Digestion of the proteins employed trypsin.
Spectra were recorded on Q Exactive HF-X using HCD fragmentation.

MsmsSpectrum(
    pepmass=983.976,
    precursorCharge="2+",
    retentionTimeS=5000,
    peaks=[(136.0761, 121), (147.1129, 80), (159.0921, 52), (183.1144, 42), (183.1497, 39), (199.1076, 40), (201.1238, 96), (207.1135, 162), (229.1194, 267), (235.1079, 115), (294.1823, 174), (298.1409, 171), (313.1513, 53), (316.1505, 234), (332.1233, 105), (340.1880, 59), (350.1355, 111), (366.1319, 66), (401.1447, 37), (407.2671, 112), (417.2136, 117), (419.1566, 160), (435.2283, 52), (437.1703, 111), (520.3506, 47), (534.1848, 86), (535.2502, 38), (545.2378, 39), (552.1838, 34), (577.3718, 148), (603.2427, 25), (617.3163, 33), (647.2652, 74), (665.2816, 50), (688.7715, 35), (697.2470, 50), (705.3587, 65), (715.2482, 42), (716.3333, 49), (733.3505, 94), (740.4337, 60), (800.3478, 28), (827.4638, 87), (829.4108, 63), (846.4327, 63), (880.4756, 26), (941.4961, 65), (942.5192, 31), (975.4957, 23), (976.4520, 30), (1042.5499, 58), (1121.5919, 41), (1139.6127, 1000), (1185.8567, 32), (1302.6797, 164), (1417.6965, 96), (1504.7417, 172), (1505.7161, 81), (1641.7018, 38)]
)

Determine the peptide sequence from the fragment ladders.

Charge 2+ and m/z 983.976 put the neutral mass of the precursor at 1965.937 Da.

Reading the y ions from the C-terminus, with water plus a proton (19.018) as the start:
y1 147.1129: +128.0951 = K
y2 294.1823: +147.0694 = F
y3 407.2671: +113.0848 = L/I
y4 520.3506: +113.0835 = L/I
y5 577.3718: +57.0212 = G
y6 740.4337: +163.0619 = Y
y7 827.4638: +87.0301 = S
y8 941.4961: +114.0323 = N
y9 1042.5499: +101.0538 = T
y10 1139.6127: +97.0628 = P
y11 1302.6797: +163.0670 = Y
y12 1417.6965: +115.0168 = D
y13 1504.7417: +87.0452 = S
Taking the last y ion from MH+ leaves 462.20 = unidentified residues

Beginning at a proton (1.007), read the b ions from the N-terminus:
b2 229.1194: +228.1121 = possibly D + L/I, or E + V, or M + P (order not shown)
b3 316.1505: +87.0311 = S
b ion 665.2816: +349.1311 = possibly W + Y (order not shown)

b 316.1505 plus y 1504.7417 differs from the neutral mass plus two protons by 147.06 = F

Sequence with mass gaps: (228.1121 Da)SFSDYPTNSYGLLFK. Read L as L or I.

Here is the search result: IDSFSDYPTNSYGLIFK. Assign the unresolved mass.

- ID: calculated 228.111, observed 228.1121
The whole peptide comes to 1965.936 Da, against 1965.937 measured.

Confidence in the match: confident
Fragment ions: imm Y (136.0761), y1 (147.1129), PT internal (199.1076), a2 (201.1238), SF-28 internal (207.1135), b2 (229.1194), SF internal (235.1079), y2 (294.1823), b3-18 (298.1409), PTN internal (313.1513), b3 (316.1505), DSF-18 internal (332.1233), DSF internal (350.1355), SDY internal (366.1319), y3 (407.2671), DSFS internal (437.1703), y4 (520.3506), y5 (577.3718), b6-18 (647.2652), b6 (665.2816), y6 (740.4337), y7 (827.4638), y8 (941.4961), y9 (1042.5499), y10-18 (1121.5919), y10 (1139.6127), y11 (1302.6797), y12 (1417.6965), y13 (1504.7417)